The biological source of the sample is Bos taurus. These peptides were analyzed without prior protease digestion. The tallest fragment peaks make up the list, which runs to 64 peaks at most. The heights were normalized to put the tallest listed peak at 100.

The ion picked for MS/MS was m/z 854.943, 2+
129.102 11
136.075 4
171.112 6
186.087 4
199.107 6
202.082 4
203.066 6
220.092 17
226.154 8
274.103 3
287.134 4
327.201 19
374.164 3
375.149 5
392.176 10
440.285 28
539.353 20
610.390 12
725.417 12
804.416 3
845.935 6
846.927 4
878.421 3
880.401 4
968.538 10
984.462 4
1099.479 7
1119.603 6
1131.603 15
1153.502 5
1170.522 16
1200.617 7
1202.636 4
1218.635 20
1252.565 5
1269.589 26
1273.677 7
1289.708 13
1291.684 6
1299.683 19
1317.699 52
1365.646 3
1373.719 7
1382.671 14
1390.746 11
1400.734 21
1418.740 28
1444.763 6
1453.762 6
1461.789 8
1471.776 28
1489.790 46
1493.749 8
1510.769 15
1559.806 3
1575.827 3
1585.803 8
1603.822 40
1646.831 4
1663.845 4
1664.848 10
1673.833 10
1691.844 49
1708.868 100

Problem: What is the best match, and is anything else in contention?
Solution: TPKIVADKDYSVTANS (prob. 99%)

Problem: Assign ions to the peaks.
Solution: 136.075 -> Imm-Y, 171.112 -> a2, 186.087 -> int. AN, 199.107 -> b2, 202.082 -> y2-H2O, 203.066 -> y2-NH3, 220.092 -> y2, 226.154 -> int. PK, 274.103 -> y3-NH3, 287.134 -> int. TAN, 327.201 -> b3, 374.164 -> y4-H2O, 375.149 -> y4-NH3, 392.176 -> y4, 440.285 -> b4, 539.353 -> b5, 610.390 -> b6, 725.417 -> b7, 804.416 -> y15++, 845.935 -> prec-H2O++, 968.538 -> b9, 984.462 -> y9, 1099.479 -> y10, 1131.603 -> b10, 1153.502 -> y11-NH3, 1170.522 -> y11, 1200.617 -> b11-H2O, 1218.635 -> b11, 1252.565 -> y12-NH3, 1269.589 -> y12, 1289.708 -> a12, 1299.683 -> b12-H2O, 1317.699 -> b12, 1365.646 -> y13-NH3, 1382.671 -> y13, 1390.746 -> a13, 1400.734 -> b13-H2O, 1418.740 -> b13, 1461.789 -> a14, 1471.776 -> b14-H2O, 1489.790 -> b14, 1493.749 -> y14-NH3, 1510.769 -> y14, 1575.827 -> a15, 1585.803 -> b15-H2O, 1603.822 -> b15, 1708.868 -> prec